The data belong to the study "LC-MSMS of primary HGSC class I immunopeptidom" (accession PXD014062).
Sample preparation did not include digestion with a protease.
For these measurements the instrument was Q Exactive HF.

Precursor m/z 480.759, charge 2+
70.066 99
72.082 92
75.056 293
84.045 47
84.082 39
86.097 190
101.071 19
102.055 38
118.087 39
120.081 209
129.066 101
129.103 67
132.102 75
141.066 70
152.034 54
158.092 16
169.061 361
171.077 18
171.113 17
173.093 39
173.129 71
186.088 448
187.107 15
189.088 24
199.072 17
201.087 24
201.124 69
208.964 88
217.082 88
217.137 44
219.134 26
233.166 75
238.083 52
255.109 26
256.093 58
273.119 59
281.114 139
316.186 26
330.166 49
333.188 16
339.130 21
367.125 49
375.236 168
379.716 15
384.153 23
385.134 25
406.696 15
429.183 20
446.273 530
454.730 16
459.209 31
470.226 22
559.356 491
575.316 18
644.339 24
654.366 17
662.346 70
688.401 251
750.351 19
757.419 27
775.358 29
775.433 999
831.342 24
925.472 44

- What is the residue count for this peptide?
  It contains 9 residues.

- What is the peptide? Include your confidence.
  GQSELASRL - firm

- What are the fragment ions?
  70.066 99 ?
72.082 92 ?
75.056 293 ?
84.045 47 immonium E-18
84.082 39 ?
86.097 190 immonium L/I
101.071 19 immonium Q
102.055 38 immonium E
118.087 39 ?
120.081 209 ?
129.066 101 ?
129.103 67 ?
132.102 75 y1
141.066 70 ?
152.034 54 ?
158.092 16 a2
169.061 361 b2-17
171.077 18 ?
171.113 17 ?
173.093 39 ?
173.129 71 ?
186.088 448 b2
187.107 15 ?
189.088 24 int(SE-28)
199.072 17 int(SE-18)
201.087 24 ?
201.124 69 ?
208.964 88 ?
217.082 88 int(SE)
217.137 44 ?
219.134 26 ?
233.166 75 ?
238.083 52 ?
255.109 26 b3-18
256.093 58 b3-17
273.119 59 b3
281.114 139 ?
316.186 26 ?
330.166 49 int(SEL)
333.188 16 ?
339.130 21 ?
367.125 49 ?
375.236 168 y3
379.716 15 ?
384.153 23 b4-18
385.134 25 b4-17
406.696 15 b8-17^2+
429.183 20 ?
446.273 530 y4
454.730 16 ?
459.209 31 ?
470.226 22 ?
559.356 491 y5
575.316 18 ?
644.339 24 ?
654.366 17 ?
662.346 70 ?
688.401 251 y6
750.351 19 ?
757.419 27 y7-18
775.358 29 ?
775.433 999 y7
831.342 24 ?
925.472 44 ?

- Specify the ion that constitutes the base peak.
  m/z 775.433 is labelled y7, which refers to the last 7 residues (SELASRL), charge 1+.

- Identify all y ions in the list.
  y1, y3, y4, y5, y6 and y7.

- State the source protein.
  Maspardin (SPG21, Q9NZD8), residues 192 to 200.